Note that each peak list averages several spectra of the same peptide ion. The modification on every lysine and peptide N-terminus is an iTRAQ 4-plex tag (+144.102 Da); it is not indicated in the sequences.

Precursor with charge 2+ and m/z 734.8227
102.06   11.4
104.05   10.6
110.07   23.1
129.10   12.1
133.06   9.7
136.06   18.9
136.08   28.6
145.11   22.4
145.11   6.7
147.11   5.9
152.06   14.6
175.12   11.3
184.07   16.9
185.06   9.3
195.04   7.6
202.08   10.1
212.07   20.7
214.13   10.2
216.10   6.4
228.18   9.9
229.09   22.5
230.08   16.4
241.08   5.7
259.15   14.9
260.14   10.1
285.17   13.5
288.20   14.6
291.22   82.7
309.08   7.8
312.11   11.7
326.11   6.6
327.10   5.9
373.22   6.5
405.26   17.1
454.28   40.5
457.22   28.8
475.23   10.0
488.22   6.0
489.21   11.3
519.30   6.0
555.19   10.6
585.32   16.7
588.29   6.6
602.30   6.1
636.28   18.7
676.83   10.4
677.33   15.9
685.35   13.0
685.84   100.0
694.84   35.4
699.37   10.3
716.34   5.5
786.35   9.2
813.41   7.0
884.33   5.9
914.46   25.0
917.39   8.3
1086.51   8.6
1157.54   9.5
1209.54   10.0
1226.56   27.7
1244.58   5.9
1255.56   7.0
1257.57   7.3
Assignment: S(ph)AGDTNNMYK
Chance of being right: 99%
Lower-ranked matches: none
Chemical formula: C52[13C]6H94N15[15N]2O23PS; Theoretical neutral mass: 1467.6309 Da; Intensity explained: 49%; Backbone bonds with an ion: 8 of 9
Explained peaks: p-H3PO4²⁺ 685.84, y(1) 291.22, y(2) 454.28, b(4)-H3PO4 457.22, immonium Y 136.08, y(6) 914.46, int. NN 229.09, tag ion 145.11, y(3) 585.32, b(2)-H3PO4 285.17, b(1) 312.11, immonium M 104.05, b(4) 555.19, y(4) 699.37, y(9) 1157.54, b(7)-H3PO4 786.35, y(8) 1086.51, b(8)-H3PO4 917.39, y(5) 813.41, int. TN 216.10, b(7) 884.33

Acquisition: Sample species: Plasmodium falciparum. Method used for fragmentation: HCD.